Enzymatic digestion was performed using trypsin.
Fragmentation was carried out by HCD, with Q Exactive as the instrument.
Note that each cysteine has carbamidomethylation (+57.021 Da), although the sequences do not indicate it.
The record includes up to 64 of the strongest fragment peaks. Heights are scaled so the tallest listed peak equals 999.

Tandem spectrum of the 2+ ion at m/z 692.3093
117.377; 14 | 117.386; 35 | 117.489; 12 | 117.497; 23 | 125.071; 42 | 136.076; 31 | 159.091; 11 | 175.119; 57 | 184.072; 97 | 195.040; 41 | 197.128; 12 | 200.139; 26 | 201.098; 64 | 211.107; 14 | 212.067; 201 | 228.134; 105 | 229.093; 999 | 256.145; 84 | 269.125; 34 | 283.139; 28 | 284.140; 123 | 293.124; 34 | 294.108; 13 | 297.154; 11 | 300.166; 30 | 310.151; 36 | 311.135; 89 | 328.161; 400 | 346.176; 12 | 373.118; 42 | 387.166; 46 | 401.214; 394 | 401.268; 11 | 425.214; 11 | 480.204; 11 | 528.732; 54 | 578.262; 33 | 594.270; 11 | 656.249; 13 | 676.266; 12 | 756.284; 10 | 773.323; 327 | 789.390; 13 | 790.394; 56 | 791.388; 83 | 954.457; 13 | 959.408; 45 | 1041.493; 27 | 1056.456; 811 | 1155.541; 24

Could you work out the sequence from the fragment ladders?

Since the precursor at m/z 692.3093 has charge 2+, its neutral mass is 1382.604 Da.

The y-ion series, read from the C-terminus, with a start of 19.018 (water plus a proton):
y1 175.119: +156.101 = R
y3 401.214: +226.095 = a gap consistent with E + P
y5 676.266: +275.052 = a gap consistent with C(+57.02) + D
y6 773.323: +97.057 = P
y7 959.408: +186.085 = W
y8 1056.456: +97.048 = P
Spacing between the final y ion and MH+: 327.16 = a stretch that the mass alone does not identify

We read the b series from the N-terminus, starting from a proton (1.007):
b2 229.093: +228.086 = a gap consistent with M + P, or N + N
b3 328.161: +99.068 = V
b4 425.214: +97.053 = P

So far the sequence reads {228.086}VPWP{275.052}{226.095}R, with masses in place of the unread parts.

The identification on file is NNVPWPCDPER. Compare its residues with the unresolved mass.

NN accounts for the 228.086 gap (calc. 228.086).
C(cam)D accounts for the 275.052 gap (calc. 275.058).
PE accounts for the 226.095 gap (calc. 226.095).
Peptide mass: 1382.604 Da (calculated).

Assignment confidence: high, 99%
Ions assigned:
W immonium	159.091
y1	175.119
int. VP	197.128
a2	201.098
b2-NH3	212.067
b2	229.093
int. PW-CO	256.145
int. PW	284.140
a3	300.166
b3-H2O	310.151
b3-NH3	311.135
b3	328.161
int. PCD	373.118
y6++	387.166
y3	401.214
b4	425.214
y7++	480.204
y8++	528.732
y9++	578.262
b5-NH3	594.270
int. PWPCD	656.249
y5	676.266
y6	773.323
y7	959.408
y8	1056.456